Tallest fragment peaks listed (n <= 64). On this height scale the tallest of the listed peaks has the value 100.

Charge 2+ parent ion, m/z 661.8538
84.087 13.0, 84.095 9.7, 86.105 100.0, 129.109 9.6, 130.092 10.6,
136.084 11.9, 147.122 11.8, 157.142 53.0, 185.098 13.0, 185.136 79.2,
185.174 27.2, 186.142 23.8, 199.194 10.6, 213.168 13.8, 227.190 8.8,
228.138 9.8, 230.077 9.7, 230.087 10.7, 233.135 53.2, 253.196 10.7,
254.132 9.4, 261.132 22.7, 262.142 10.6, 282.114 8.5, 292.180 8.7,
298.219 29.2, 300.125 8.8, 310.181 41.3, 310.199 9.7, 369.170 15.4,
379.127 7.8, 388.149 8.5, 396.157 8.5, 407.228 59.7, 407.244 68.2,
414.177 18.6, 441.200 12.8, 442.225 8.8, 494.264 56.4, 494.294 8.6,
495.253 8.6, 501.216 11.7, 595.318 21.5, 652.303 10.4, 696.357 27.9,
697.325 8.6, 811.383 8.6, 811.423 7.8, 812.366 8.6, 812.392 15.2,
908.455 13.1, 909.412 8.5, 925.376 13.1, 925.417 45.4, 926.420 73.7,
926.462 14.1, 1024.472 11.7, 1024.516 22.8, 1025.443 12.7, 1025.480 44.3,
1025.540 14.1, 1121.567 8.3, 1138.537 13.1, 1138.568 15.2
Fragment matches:
- 310.181: y2
- 407.228: y3
- 494.264: y4
- 494.294: b5-H2O
- 595.318: y5
- 696.357: y6
- 811.383: y7
- 811.423: b8-H2O
- 812.392: b8-NH3
- 926.420: y8
- 1025.480: y9
- 1138.568: y10
Hits: {"ALLVN(deam)DTTSPYK": "98%"}
Error: +12.5 ppm | Matched intensity: 28% | Bonds covered: 9 of 11 | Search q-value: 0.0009 | Species: Helicobacter pylori

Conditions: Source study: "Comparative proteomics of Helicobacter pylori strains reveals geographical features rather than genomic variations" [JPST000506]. Experimental condition: organism: Helicobacter pylori. The digestion used trypsin.